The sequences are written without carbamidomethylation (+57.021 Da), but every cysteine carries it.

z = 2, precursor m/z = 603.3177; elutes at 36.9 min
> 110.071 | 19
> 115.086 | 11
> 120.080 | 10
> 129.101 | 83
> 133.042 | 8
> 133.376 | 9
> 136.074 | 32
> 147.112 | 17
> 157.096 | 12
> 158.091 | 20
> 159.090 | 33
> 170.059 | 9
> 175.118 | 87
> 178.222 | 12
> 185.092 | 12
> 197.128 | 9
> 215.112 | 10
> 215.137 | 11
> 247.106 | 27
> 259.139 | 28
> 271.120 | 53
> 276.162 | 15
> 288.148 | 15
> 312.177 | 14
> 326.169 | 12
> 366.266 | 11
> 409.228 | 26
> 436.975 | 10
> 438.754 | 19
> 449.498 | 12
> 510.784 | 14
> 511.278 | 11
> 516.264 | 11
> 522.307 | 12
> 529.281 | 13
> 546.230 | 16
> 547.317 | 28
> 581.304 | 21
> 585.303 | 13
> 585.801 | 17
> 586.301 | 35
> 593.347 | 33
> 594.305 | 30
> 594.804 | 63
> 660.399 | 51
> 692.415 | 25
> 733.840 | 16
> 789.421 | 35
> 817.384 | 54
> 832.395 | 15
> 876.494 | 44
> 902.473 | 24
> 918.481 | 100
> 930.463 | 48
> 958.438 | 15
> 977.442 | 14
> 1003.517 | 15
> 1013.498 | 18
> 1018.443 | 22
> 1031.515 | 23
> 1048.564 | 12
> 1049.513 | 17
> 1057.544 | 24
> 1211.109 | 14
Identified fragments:
y1-NH3 158.091
y1 175.118
LT-H2O internal 197.128
LT internal 215.137
y2-NH3 259.139
b2-NH3 271.120
y2 276.162
b2 288.148
b9^2 516.264
y9-NH3^2 529.281
b4 546.230
y5 547.317
p-H2O^2 594.305
p-NH3^2 594.804
y6 660.399
b7 817.384
a8 902.473
y8 918.481
b8 930.463
a9 1003.517
b9-H2O 1013.498
b9 1031.515
y9-NH3 1057.544
Proposed sequence: MREELSALTR
Estimated confidence: confident, 99%
PTMs: none
Molecular formula: C49H88N16O17S
Error: -2.1 ppm
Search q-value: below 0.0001

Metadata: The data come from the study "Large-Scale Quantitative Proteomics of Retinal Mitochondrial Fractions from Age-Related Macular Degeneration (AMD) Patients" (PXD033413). The material is from Homo sapiens. Proteins were cut into peptides with trypsin. The spectra were recorded on Orbitrap Fusion Lumos.